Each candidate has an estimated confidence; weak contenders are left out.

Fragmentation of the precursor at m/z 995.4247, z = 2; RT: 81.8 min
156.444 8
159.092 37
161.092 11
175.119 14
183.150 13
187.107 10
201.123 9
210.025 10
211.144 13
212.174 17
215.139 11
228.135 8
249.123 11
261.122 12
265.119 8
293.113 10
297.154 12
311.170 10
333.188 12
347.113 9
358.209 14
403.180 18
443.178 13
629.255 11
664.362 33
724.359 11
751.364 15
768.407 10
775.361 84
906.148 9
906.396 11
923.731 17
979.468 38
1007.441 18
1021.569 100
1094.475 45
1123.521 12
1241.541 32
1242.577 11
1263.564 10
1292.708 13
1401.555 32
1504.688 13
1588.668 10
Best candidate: TSVDWC(+57.02)FSTMPSEEWK - 99%
PTMs: carbamidomethylation on C6
Molecular formula: C88H124N20O29S2
Theoretical neutral mass: 1988.8285 Da
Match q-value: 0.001
Observed mass: 1988.835 Da
Marked peaks:
333.188,y2
775.361,y6
906.396,y7
1007.441,y8
1094.475,y9
1241.541,y10
403.180,b4
161.092,a2
443.178,internal PSEE
629.255,internal PSEEW
159.092,W immonium

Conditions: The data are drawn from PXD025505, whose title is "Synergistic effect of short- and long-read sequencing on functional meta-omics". Protease used: trypsin. MS/MS acquired on Q Exactive HF.